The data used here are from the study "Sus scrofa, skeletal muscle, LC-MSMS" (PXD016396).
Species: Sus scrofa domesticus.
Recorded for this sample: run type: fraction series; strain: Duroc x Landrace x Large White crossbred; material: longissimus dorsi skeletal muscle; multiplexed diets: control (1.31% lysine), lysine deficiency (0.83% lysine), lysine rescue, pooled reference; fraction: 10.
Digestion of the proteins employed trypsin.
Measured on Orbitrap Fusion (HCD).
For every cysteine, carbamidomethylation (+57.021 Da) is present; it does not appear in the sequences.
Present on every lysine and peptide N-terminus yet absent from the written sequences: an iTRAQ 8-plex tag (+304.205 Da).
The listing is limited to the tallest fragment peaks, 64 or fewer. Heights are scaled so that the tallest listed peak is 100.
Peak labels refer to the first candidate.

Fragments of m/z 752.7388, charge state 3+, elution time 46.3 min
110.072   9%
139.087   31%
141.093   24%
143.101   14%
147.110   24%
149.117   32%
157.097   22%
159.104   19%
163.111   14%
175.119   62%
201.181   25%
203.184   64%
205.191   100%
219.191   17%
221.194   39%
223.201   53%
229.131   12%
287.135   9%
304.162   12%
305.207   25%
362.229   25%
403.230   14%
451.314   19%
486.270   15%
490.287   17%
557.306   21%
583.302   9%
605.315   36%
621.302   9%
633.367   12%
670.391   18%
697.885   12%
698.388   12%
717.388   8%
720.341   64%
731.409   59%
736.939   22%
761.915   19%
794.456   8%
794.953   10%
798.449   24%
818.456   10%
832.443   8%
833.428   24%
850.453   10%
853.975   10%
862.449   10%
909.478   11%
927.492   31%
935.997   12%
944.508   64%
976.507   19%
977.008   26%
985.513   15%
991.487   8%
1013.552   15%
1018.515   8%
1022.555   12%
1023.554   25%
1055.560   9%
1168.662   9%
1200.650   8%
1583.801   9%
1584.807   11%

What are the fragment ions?
y(1)	175.119
y(2)-NH3	287.135
y(2)	304.162
b(1)	362.229
y(3)	403.230
b(2)	490.287
b(3)	605.315
y(5)	621.302
b(6) 2+	633.367
b(7) 2+	697.885
b(7) 2+ isotope	698.388
b(4)	720.341
p-CH4SO 3+	731.409
b(8) 2+	761.915
b(9) 2+	818.456
b(5)	833.428
b(10) 2+	853.975
y(7)	862.449
b(11) 2+	927.492
y(8)	991.487

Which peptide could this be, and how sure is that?
GQDDLKEQLAM(+15.99)VER (99%)

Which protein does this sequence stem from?
Myosin-4 (MYH4, Q9TV62), residues 1665 to 1678; it is shared, with other genes numbering 7.

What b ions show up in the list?
b1, b2, b3, b4, b5, b6, b7, b8, b9, b10 and b11.

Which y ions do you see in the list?
y1, y2, y3, y5, y7 and y8.